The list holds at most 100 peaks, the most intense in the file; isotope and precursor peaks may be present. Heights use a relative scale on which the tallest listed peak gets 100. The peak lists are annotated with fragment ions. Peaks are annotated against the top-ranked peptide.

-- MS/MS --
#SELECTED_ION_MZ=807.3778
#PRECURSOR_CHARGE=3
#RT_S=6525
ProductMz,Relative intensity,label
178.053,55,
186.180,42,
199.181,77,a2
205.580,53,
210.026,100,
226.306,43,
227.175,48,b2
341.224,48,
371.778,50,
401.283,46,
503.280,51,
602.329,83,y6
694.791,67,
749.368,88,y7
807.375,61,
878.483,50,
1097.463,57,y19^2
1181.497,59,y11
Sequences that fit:
  ILQEYVEHQVDDAMM[+15.9949]ANAAQK, probability 55%
  ILQEYVEHQVDDAM[+15.9949]MANAAQK, probability 5%
  anything else, probability 40%

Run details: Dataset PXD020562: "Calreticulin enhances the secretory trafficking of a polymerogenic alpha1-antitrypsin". Species: Homo sapiens. Experimental condition: strain: Huh7.5; material: hepatoma cells; treatment: transfected with eYFP-ATZ; extract: GFP-Trap pull-down of eYFP-ATZ. Digested with trypsin. Precursor fragmentation: HCD.